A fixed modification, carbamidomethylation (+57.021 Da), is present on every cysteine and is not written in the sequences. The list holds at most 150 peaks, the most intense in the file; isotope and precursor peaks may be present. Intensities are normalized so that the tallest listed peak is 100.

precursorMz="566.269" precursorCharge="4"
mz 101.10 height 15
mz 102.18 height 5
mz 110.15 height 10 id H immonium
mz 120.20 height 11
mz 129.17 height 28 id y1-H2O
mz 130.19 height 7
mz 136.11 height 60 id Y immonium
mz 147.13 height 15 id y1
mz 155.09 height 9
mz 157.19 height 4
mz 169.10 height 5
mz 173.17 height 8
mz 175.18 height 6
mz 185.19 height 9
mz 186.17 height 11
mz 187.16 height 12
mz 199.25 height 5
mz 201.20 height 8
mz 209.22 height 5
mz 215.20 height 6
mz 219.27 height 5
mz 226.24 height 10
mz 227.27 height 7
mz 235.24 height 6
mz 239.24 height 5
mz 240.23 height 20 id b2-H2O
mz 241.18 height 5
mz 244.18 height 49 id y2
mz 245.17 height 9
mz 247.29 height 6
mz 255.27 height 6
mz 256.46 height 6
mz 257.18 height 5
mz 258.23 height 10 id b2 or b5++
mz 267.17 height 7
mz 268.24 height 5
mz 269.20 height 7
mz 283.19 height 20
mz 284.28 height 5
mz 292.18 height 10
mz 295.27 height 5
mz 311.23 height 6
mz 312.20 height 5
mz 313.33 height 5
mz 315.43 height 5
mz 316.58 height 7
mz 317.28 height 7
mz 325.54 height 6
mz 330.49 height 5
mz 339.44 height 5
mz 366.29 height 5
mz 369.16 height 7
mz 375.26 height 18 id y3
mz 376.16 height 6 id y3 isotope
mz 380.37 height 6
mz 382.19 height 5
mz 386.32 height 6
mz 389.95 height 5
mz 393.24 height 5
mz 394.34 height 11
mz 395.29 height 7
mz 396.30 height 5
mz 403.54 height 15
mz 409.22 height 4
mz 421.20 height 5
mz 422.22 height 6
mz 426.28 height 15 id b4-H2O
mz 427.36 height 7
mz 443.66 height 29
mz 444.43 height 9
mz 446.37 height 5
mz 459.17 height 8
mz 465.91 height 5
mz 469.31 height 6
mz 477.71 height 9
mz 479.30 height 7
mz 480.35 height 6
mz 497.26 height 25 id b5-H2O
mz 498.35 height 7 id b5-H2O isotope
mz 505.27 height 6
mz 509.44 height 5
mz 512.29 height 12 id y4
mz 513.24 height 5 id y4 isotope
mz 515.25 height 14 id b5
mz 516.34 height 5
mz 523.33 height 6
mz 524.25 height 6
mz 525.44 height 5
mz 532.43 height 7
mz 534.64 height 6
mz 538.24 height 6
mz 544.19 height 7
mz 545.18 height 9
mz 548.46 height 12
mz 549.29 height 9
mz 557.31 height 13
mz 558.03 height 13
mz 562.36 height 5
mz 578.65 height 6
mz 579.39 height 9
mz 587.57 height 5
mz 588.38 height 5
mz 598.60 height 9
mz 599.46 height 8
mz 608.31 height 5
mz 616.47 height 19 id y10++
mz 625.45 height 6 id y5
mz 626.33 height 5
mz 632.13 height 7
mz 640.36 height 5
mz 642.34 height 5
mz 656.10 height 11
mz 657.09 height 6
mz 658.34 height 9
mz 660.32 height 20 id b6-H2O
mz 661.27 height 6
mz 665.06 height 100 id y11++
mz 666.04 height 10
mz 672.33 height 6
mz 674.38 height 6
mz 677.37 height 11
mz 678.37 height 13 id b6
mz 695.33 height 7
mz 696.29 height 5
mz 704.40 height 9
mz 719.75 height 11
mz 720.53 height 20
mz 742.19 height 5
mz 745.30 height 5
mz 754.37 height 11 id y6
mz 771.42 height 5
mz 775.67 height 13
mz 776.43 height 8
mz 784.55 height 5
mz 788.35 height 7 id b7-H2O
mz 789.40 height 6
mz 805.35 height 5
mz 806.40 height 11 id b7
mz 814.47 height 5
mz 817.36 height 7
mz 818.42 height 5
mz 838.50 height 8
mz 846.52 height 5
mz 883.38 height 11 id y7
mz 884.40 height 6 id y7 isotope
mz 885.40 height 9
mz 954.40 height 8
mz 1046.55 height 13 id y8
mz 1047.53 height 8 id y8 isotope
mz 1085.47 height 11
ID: EKGEAYQQPGQYEEIHMPK
Match probability: 99%
Other candidates: none in contention
Mods: none | Monoisotopic mass: 2261.0423 Da | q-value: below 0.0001 | Stretches of unproven order: E1-A5, G10-Q11

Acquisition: The origin of the sample is Salmonella phage SPN3US. Cells pelleted, boiled in SDS buffer, separated on 12% SDS-PAGE, each lane cut into six slices, reduced (TCEP), alkylated (iodoacetamide), trypsin digested in gel; HPLC-ESI-MS/MS on Orbitrap Fusion Lumos. Recorded for this sample: material: cells; medium: M9CA medium with glucose. The digestion used trypsin. Run on Orbitrap Fusion Lumos. Fragment m/z values are accurate only to about 0.5.